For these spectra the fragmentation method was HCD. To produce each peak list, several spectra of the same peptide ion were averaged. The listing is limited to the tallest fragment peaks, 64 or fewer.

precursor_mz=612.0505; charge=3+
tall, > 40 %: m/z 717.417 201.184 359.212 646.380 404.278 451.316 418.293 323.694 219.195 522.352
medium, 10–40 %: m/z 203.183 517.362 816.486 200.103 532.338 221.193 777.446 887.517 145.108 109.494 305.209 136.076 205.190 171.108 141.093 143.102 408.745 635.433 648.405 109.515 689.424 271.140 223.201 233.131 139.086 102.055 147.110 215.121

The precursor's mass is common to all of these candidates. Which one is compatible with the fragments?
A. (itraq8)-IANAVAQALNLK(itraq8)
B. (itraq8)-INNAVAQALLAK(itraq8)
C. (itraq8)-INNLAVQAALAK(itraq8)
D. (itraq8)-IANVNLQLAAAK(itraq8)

B fits best. Ion types: b and y; matched: 2 for A, 9 for B, 6 for C and 4 for D.

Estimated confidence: 99%
Ions assigned:
271.140 internal AQA
305.209 cleaved tag
418.293 b1
451.316 y1
522.352 y2
532.338 b2
635.433 y3
646.380 b3
689.424 a4
717.417 b4
816.486 b5
887.517 b6